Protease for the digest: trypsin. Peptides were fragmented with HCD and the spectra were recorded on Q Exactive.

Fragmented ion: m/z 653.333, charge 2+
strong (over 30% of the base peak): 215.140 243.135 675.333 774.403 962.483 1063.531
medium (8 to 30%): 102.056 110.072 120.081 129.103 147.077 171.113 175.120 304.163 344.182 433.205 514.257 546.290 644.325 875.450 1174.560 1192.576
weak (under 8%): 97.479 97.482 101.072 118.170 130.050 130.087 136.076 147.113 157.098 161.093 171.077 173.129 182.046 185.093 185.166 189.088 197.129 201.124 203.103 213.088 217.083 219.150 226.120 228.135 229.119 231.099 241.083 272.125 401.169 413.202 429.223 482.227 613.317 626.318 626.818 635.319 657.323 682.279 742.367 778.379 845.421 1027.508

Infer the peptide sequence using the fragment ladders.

For the precursor at m/z 653.333 in charge state 2+, the neutral mass is 1304.651 Da.

y series, reading in from the C-terminus, initial value water plus a proton (19.018):
y1 175.120: +156.102 = R
y2 304.163: +129.043 = E
y3 433.205: +129.042 = E
y4 546.290: +113.085 = L/I
y5 675.333: +129.043 = E
y6 774.403: +99.070 = V
y7 875.450: +101.047 = T
y8 962.483: +87.033 = S
y9 1063.531: +101.048 = T
y10 1192.576: +129.045 = E
MH+ minus the last y ion: 113.08 = L/I

b series, N-terminal residue first, counted from a proton (1.007):
b2 243.135: +242.128 = a gap (could be E + L/I, or K + N, in either order)
b3 344.182: +101.047 = T

The peptide in the match is IETSTVEIEER, at 1304.646 Da by calculation. Note that the steps do not separate L from I.

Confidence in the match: 99%
Peak assignments:
* 175.120 = y1
* 304.163 = y2
* 433.205 = y3
* 546.290 = y4
* 675.333 = y5
* 774.403 = y6
* 875.450 = y7
* 962.483 = y8
* 1063.531 = y9
* 1192.576 = y10
* 243.135 = b2
* 344.182 = b3
* 657.323 = y5-18
* 429.223 = y7-18(2+)
* 1174.560 = y10-18
* 413.202 = b4-18
* 514.257 = b5-18
* 613.317 = b6-18
* 742.367 = b7-18
* 215.140 = a2
* 644.325 = p-18(2+)
* 161.093 = int(TS-28)
* 171.077 = int(TS-18)
* 173.129 = int(TV-28)
* 189.088 = int(TS)
* 201.124 = int(TV)
* 203.103 = int(ET-28)
* 213.088 = int(ET-18)
* 229.119 = int(VE)
* 231.099 = int(ET)
* 102.056 = Imm-E